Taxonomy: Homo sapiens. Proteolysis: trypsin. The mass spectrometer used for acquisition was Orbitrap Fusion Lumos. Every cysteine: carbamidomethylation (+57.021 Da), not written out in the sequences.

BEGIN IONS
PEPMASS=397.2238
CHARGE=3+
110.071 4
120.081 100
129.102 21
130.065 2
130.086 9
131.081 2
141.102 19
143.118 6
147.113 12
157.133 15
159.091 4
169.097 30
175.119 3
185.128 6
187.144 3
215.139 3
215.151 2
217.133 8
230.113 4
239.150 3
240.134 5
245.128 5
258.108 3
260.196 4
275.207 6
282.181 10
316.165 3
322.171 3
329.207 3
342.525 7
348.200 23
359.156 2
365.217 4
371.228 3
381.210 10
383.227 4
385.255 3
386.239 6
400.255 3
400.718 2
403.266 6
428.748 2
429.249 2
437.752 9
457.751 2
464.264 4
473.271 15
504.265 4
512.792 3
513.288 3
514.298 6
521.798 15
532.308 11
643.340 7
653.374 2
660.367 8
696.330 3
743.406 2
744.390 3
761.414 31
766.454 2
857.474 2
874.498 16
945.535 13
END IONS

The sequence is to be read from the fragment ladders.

The precursor sits at m/z 397.2238 with charge 3+, so the neutral mass is 1188.650 Da.

From a start of water plus a proton (19.018), the y ions read from the C-terminal end:
y1 147.113: +128.095 = K
y2 275.207: +128.094 = K
y3 403.266: +128.059 = Q
y4 532.308: +129.042 = E
y5 660.367: +128.059 = Q
y6 761.414: +101.047 = T
y7 874.498: +113.084 = L/I
y8 945.535: +71.037 = A
From the end of the y ladder to the whole peptide (MH+): 244.12 = a mass that would fit F + P, or L/I + M

In the b series, reading runs from the N-terminus and begins at a proton (1.007):
b2 245.128: +244.121 = a mass that would fit F + P, or L/I + M
b3 316.165: +71.037 = A
b4 429.249: +113.084 = L/I

That gives {244.121}ALTQEQKK; these steps do not settle the rest. Leu and Ile weigh the same, so both are written L.

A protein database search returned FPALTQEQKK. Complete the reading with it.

244.121: FP, 244.121 by calculation
Peptide mass: 1188.650 Da (calculated).

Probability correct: 99%
Explained peaks: immonium F = 120.08, y1-H2O = 129.10, y1-NH3 = 130.09, int(PA-CO) = 141.10, y1 = 147.11, int(AL-CO) = 157.13, int(PA) = 169.10, int(AL) = 185.13, int(LT-CO) = 187.14, int(LT) = 215.14, a2 = 217.13, int(TQ) = 230.11, b2 = 245.13, int(QE) = 258.11, y2 = 275.21, int(PAL) = 282.18, b3 = 316.17, y5-NH3++ = 322.17, y9+++ = 348.20, int(TQE) = 359.16, y6++ = 381.21, int(PALT) = 383.23, y3-H2O = 385.26, y3-NH3 = 386.24, y3 = 403.27, y7-H2O++ = 428.75, b4 = 429.25, y7++ = 437.75, y8-H2O++ = 464.26, y8++ = 473.27, y9-H2O++ = 512.79, y9-NH3++ = 513.29, y4-H2O = 514.30, y9++ = 521.80, y4 = 532.31, y5-NH3 = 643.34, y5 = 660.37, y6-H2O = 743.41, y6-NH3 = 744.39, y6 = 761.41, y7-NH3 = 857.47, y7 = 874.50, y8 = 945.54